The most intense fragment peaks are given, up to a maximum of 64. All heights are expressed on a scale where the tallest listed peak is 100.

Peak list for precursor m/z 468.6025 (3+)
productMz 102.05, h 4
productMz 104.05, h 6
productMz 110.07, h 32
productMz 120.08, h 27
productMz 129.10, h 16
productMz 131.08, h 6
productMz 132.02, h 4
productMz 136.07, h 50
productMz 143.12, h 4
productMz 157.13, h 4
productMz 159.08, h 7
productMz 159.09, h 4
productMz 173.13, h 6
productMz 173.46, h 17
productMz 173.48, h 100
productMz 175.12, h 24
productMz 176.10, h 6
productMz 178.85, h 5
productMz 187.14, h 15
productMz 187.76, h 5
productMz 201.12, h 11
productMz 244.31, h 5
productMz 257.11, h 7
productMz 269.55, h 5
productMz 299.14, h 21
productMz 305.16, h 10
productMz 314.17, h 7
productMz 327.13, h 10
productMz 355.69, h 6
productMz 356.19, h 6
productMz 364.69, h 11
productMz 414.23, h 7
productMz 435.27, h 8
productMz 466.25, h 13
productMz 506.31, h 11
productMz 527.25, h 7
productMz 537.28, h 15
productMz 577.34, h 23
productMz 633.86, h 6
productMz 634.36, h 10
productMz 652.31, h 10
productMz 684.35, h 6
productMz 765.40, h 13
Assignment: HGRYLTVAAIFR 99%
Monoisotopic mass: 1402.7834 Da
Explained intensity: 43%
Order not fixed by the main ion series: G2-R3, Y4-L5, I10-F11
Peaks accounted for: imm Y at 136.07; imm H at 110.07; imm F at 120.08; y1 at 175.12; y5 at 577.34; int(TV) at 201.12; b6++ at 364.69; y4 at 506.31; y2-NH3 at 305.16; y3 at 435.27; b7++ at 414.23; b5++ at 314.17; y11++ at 633.86; b6-H2O++ at 355.69; int(TV-CO) at 173.13; b3++ at 176.10
Probable second peptide in the scan: YYVTIIDAPGHR (3+, m/z 468.91): b2 at 327.13; y4 at 466.25; y5 at 537.28; y6 at 652.31; y7 at 765.40

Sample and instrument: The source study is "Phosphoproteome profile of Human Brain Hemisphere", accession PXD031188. The material is from Homo sapiens. Sample details: material: brain, cerebellar vermis; hemisphere: left; extract: TiO2 phosphopeptide enrichment. Enzyme used for proteolysis: trypsin. Fragmentation by HCD; spectra measured on Orbitrap Fusion.